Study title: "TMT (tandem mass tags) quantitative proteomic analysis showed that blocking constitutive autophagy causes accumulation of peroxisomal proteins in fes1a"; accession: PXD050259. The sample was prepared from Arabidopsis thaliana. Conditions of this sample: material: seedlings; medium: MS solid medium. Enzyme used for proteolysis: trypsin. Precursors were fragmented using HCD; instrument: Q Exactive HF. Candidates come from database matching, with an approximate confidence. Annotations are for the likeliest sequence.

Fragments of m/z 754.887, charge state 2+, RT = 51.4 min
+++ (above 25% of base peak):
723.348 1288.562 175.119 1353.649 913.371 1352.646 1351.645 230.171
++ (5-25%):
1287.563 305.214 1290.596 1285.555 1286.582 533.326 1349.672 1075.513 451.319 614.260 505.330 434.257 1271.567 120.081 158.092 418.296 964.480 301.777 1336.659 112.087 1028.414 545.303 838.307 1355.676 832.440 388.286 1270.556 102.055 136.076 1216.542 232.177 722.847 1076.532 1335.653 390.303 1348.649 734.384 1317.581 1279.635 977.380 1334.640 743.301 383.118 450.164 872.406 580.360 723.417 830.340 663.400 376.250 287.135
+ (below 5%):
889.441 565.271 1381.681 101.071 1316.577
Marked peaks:
* 175.119 = y1
* 545.303 = y4
* 889.441 = y7
* 1075.513 = y8
* 434.257 = b1
* 734.384 = b3
* 964.480 = b5
* 1334.640 = b8
* 158.092 = y1-NH3
* 287.135 = y2-NH3
* 872.406 = y7-NH3
* 101.071 = Q immonium
* 102.055 = E immonium
* 112.087 = R-NH3 immonium
* 305.214 = cleaved tag
* 1335.653 = b8 isotope
* 1336.659 = b8 2nd isotope
Candidate sequences:
1. [+304.2071]-EWNTELQER | 90%
Chemical formula: C59[13C]7H102N16[15N]2O22; Explained intensity: 22%; Cleavages seen: 5 of 8; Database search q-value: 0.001; Precursor neutral mass: 1507.759 Da; Order not fixed by the main ion series: T4-E5, L6-E8